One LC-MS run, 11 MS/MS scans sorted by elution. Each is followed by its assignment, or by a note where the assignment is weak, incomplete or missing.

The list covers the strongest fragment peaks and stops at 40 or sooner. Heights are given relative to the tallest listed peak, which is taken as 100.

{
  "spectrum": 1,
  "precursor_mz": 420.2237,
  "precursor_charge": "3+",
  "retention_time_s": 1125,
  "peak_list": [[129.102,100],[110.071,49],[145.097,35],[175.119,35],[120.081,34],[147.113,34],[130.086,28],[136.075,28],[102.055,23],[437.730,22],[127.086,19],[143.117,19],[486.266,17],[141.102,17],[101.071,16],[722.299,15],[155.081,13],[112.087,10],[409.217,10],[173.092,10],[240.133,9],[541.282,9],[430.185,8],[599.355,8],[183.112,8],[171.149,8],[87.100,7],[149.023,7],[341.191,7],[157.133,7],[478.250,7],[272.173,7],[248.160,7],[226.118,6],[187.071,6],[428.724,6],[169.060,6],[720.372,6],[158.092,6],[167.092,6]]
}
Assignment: EGVVGPELHH[Carbamidomethyl]K - 70%
Measured neutral mass: 1257.649 Da
Matched peaks: 129.10 (y1-H2O), 110.07 (imm(H)), 147.11 (y1), 130.09 (y1-NH3), 102.06 (a1), 437.73 (y7++), 409.22 (y6++), 341.19 (y2), 478.25 (y3), 187.07 (b2), 428.72 (y7-H2O++), 169.06 (b2-H2O), 720.37 (y5)

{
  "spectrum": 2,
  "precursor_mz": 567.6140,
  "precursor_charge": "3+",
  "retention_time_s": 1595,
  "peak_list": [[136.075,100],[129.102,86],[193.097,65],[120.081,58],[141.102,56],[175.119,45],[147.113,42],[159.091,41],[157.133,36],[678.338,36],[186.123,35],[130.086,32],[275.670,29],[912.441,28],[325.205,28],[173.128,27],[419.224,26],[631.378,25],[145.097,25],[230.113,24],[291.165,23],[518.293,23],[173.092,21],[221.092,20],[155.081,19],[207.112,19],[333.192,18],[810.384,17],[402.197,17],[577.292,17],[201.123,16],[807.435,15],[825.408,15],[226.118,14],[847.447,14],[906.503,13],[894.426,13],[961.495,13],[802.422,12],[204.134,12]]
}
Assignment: [Carbamidomethyl]-KIADDKYNDTFWK - 30% / K[Carbamidomethyl]IADDKYNDTFWK - 10%
Measured neutral mass: 1699.820 Da
Matched peaks, assuming the first: 136.08 (imm(Y)), 129.10 (y1-H2O), 120.08 (imm(F)), 141.10 (b2-H2O++), 147.11 (y1), 159.09 (imm(W)), 678.34 (y5-H2O), 186.12 (b1), 130.09 (y1-NH3), 333.19 (y2), 810.38 (y6)

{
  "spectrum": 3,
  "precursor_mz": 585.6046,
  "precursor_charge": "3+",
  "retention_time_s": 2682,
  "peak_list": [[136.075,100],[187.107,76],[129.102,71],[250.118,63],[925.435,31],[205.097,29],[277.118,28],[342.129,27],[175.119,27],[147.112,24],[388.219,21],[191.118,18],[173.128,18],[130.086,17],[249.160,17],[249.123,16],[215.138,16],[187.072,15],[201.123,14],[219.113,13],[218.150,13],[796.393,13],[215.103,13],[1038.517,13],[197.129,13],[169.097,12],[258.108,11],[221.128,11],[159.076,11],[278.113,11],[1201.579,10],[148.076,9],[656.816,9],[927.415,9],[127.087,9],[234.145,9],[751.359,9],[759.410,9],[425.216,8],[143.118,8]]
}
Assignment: [Carbamidomethyl]-GYFEYIEENKYSR - 65%
Measured neutral mass: 1753.792 Da
Matched peaks: 136.08 (imm(Y)), 250.12 (a2), 925.44 (y7), 175.12 (y1), 796.39 (y6), 1038.52 (y8), 278.11 (b2), 1201.58 (y9), 656.82 (y10-H2O++), 425.22 (y3)

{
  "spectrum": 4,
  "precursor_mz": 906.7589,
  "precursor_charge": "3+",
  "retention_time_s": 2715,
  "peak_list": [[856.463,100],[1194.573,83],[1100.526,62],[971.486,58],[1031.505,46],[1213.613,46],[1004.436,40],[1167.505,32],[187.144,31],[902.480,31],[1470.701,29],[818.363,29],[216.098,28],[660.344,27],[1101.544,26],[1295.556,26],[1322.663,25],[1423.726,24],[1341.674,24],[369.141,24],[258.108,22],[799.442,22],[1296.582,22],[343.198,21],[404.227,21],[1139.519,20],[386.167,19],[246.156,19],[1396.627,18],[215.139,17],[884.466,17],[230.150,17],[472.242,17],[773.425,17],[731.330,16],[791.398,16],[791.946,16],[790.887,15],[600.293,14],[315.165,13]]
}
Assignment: [Carbamidomethyl]-SRTEAESWYQTKYEELQQTAGR - 35% / SRTEAE[Carbamidomethyl]SWYQTKYEELQQTAGR - 5% / SRTE[Carbamidomethyl]AESWYQTKYEELQQTAGR - 5%
Measured neutral mass: 2717.255 Da
Matched peaks, assuming the first: 1194.57 (y10), 1031.51 (y9), 1004.44 (b8), 1167.51 (b9), 902.48 (y8), 818.36 (b7), 660.34 (y6), 1295.56 (b10), 1322.66 (y11), 1423.73 (y12), 404.23 (y4), 1396.63 (b11), 884.47 (y8-H2O), 773.43 (y7), 731.33 (b6)

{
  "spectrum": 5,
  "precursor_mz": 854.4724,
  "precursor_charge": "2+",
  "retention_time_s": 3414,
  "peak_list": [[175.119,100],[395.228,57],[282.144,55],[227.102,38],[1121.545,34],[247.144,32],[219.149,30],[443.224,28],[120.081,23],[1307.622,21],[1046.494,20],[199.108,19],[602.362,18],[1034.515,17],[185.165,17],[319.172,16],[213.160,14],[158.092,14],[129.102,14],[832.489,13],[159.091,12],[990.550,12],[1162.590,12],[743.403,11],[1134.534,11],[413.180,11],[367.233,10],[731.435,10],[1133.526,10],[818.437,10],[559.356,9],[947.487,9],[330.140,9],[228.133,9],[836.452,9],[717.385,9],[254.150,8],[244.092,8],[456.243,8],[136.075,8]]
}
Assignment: LVLEVAQHLGE[Carbamidomethyl]STVR - 20% / LVLEVAQH[Carbamidomethyl]LGESTVR - 10%
Measured neutral mass: 1706.930 Da
Matched peaks, assuming the first: 175.12 (y1), 185.17 (a2), 213.16 (b2), 158.09 (y1-NH3), 818.44 (y7)

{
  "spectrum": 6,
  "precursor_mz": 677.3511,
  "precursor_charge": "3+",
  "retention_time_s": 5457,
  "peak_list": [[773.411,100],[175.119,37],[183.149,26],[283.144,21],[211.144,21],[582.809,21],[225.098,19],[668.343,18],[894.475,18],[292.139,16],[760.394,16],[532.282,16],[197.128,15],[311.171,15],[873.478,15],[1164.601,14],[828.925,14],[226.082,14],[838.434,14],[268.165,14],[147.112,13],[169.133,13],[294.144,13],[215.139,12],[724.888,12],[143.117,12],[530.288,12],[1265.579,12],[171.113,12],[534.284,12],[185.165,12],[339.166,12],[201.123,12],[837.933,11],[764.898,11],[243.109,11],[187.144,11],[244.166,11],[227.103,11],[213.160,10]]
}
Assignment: QNLEPLFEQYIN[Ammonia-loss]NLRR - 15% / QNLEPLFEQYINN[Ammonia-loss]LRR - 15% / QNLEPLFEQ[Ammonia-loss]YINNLRR - 10%
Measured neutral mass: 2029.031 Da
Matched peaks, assuming the first: 773.41 (y12++), 175.12 (y1), 183.15 (int PL-CO), 211.14 (int PL), 225.10 (b2-H2O), 668.34 (y10++), 894.48 (y14++), 828.93 (y13-H2O++), 226.08 (b2-NH3), 838.43 (y13++ isotope), 724.89 (y11++), 530.29 (y8++), 339.17 (b3-NH3), 837.93 (y13++), 764.90 (y12-NH3++), 243.11 (b2), 227.10 (int EP)

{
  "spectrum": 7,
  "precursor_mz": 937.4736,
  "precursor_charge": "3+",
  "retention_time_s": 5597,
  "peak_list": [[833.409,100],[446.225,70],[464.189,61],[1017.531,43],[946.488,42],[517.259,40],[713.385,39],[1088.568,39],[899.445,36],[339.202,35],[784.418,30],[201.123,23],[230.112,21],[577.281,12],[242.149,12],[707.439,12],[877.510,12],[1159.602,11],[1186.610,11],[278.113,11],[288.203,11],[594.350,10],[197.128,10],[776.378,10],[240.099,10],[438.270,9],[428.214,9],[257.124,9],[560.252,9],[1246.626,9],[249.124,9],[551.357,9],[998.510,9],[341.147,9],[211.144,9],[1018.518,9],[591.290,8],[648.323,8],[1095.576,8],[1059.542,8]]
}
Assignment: FTQQDIDEAKLSVFSTVDAPVAPSDK selected as M+2 - 90%
Formula: C124H194N30O44; Measured neutral mass: 2809.399 Da (M+2 peak)
Matched peaks: 446.23 (y4), 946.49 (b17-H2O++), 517.26 (y5), 713.39 (y7), 899.45 (y9), 339.20 (int APVA), 784.42 (y8), 1186.61 (y12), 428.21 (y4-H2O), 249.12 (b2), 998.51 (y10)

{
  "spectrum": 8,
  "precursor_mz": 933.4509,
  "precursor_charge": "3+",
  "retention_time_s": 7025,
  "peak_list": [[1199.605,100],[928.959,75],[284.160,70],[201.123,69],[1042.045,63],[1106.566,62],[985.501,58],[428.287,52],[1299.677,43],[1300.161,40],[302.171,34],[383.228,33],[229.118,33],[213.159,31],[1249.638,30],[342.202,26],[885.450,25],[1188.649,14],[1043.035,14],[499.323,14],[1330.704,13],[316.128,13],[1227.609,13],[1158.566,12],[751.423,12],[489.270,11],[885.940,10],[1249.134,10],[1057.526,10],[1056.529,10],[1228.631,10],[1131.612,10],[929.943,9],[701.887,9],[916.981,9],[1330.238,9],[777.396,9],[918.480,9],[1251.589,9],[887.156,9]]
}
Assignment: IVEFLQSFDEITAM[Oxidation]TGDGVN[Deamidated]DAPALK - 75%
Measured neutral mass: 2797.331 Da
Matched peaks: 428.29 (y4), 213.16 (b2), 342.20 (b3), 499.32 (y5), 1158.57 (y12), 489.27 (b4)

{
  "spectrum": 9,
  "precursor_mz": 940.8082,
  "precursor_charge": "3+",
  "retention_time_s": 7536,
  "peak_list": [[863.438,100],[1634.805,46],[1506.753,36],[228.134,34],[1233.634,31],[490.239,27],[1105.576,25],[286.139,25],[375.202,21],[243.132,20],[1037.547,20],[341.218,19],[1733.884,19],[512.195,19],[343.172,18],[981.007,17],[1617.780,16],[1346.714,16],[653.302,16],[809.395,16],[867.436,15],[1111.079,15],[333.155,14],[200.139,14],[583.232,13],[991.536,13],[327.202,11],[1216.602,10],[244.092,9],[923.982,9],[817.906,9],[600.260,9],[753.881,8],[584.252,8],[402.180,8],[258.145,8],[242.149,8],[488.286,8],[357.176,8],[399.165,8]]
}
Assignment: GDLENAFLNLVQC[Carbamidomethyl]IQNKPLYFAD[Dehydrated]R - 85%
Formula: C127H194N34O37S; Measured neutral mass: 2819.403 Da
Matched peaks: 863.44 (y7), 1634.81 (y13), 1506.75 (y12), 228.13 (int LN), 1233.63 (y10), 490.24 (y4), 1105.58 (y9), 286.14 (b3), 375.20 (int FLN), 243.13 (int LE), 1037.55 (y17++), 341.22 (int LNL), 1733.88 (y14), 512.20 (b5-NH3), 343.17 (y3), 981.01 (y16++), 1617.78 (y13-NH3), 1346.71 (y11), 653.30 (y5), 809.40 (y13-NH3++), 867.44 (y14++), 1111.08 (y18++), 333.16 (int NAF), 200.14 (int LN-CO), 583.23 (b6-NH3), 991.54 (y8), 327.20 (int NLV), 1216.60 (y10-NH3), 244.09 (int EN), 923.98 (y15++), 817.91 (y13++), 600.26 (b6), 753.88 (y12++), 402.18 (int QC[Carbamidomethyl]I), 258.15 (a3), 242.15 (int IQ), 488.29 (int FLNL), 357.18 (int LEN)

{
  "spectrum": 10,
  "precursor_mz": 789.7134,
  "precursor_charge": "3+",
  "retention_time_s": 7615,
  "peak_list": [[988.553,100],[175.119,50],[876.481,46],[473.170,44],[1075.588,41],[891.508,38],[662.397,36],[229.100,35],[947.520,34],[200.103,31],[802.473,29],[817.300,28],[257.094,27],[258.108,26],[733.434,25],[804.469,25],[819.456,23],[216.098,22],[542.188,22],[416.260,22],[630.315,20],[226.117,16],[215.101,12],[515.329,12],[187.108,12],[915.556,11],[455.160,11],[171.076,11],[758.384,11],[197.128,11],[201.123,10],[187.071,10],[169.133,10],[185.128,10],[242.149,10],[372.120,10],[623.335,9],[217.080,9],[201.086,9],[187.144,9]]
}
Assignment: C[Pyro-carbamidomethyl]LDTSQELSGAFSPSAAFVLQR - 75%
Measured neutral mass: 2366.118 Da
Matched peaks: 988.55 (y9), 175.12 (y1), 473.17 (b4), 1075.59 (y10), 891.51 (y8), 662.40 (y5), 229.10 (a2), 817.30 (b7), 257.09 (b2), 258.11 (int QE), 733.43 (y6), 804.47 (y7), 216.10 (int SQ), 542.19 (b5-H2O), 416.26 (y3), 515.33 (y4), 455.16 (b4-H2O), 201.12 (int LS), 242.15 (int LQ), 372.12 (b3), 217.08 (int DT)

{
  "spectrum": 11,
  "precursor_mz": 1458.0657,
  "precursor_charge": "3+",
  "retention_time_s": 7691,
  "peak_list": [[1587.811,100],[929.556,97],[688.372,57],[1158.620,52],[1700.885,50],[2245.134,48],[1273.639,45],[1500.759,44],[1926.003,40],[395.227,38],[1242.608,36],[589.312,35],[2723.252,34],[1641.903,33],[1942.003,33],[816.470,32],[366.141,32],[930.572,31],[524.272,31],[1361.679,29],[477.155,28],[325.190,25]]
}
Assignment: AAIQTFQN[Deamidated]TYQVLAVTFNDTSDQIISGGIDNDIKVWDLR selected as M+1 - 35% / AAIQTFQNTYQVLAVTFNDTSDQIISGGIDNDIKVWDLR selected as M+2 - 30% / AAIQTFQ[Deamidated]NTYQVLAVTFNDTSDQIISGGIDNDIKVWDLR selected as M+1 - 10% / AAIQTFQNTYQ[Deamidated]VLAVTFNDTSDQIISGGIDNDIKVWDLR selected as M+1 - 10%
Measured neutral mass: 4371.175 Da (M+1 peak)
Matched peaks, assuming the first: 1587.81 (y14), 929.56 (y7), 688.37 (y5), 1158.62 (y9), 1700.89 (y15), 2245.13 (y20), 1273.64 (y10), 1500.76 (y13), 589.31 (y4), 1942.00 (y17), 816.47 (y6), 1361.68 (y24++)

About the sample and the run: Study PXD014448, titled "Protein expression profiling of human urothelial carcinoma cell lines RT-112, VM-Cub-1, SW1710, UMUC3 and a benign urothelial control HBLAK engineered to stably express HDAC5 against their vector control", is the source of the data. Sample origin: Homo sapiens. Experimental condition: strain: HBLAK; material: cultured cells; genotype: empty vector control; health: benign urothelial; medium: CnT-Prime epithelial culture medium. enzyme=trypsin. Mass spectrometer: Q Exactive. Fragmentation method: HCD.